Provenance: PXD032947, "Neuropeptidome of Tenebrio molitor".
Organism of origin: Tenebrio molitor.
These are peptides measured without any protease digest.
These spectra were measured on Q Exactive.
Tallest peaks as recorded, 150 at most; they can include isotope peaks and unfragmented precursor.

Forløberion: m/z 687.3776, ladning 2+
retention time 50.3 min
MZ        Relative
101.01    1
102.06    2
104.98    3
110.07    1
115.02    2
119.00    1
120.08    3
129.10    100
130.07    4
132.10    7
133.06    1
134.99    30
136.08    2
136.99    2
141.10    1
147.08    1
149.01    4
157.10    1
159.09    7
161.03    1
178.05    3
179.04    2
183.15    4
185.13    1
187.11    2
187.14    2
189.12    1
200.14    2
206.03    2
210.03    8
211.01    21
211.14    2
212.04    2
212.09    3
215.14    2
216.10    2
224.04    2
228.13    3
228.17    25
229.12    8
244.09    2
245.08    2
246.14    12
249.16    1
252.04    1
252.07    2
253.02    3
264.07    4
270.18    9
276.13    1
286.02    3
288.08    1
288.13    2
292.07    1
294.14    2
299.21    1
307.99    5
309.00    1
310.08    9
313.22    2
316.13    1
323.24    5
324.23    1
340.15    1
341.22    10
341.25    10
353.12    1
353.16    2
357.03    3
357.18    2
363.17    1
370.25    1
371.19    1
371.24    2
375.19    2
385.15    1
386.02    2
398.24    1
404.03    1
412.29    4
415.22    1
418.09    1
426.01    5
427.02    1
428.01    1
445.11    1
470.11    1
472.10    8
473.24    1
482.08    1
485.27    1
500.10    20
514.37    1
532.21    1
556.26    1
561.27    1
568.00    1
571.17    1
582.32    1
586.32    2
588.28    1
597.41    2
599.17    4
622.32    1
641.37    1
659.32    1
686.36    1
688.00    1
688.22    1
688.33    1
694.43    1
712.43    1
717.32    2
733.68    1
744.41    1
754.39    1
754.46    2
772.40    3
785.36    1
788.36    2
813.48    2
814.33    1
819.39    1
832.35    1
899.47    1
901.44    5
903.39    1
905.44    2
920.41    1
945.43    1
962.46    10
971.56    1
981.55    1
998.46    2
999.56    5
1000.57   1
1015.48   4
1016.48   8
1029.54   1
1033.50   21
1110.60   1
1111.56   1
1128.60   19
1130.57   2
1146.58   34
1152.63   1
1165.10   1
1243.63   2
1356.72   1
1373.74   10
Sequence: VKLAGKDTWENL
How sure: secure, 99%
Could also be: -
Mods: none
Chemical formula: C62H100N16O19
Bonds covered: 10 of 11
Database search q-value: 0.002
Organism: Tenebrio molitor
Residues the ladder does not order: V1-K2
Fragment assignments:
mz,ion
132.10,y_1
246.14,y_2
375.19,y_3
561.27,y_4
905.44,y_7
962.46,y_8
1033.50,y_9
1146.58,y_10
228.17,b_2
341.25,b_3
412.29,b_4
597.41,b_6
299.21,b_6++
712.43,b_7
813.48,b_8
999.56,b_9
1128.60,b_10
228.13,y_2-H2O
229.12,y_2-NH3
357.18,y_3-H2O
945.43,y_8-NH3
1015.48,y_9-H2O
1016.48,y_9-NH3
211.14,b_2-NH3
323.24,b_3-H2O
324.23,b_3-NH3
694.43,b_7-H2O
398.24,b_8-H2O++
981.55,b_9-H2O
1110.60,b_10-H2O
971.56,a_9
1373.74,precursor
313.22,internal KLA
370.25,internal KLAG
532.21,internal DTWE
102.06,E immonium
159.09,W immonium
1000.57,b_9 M+1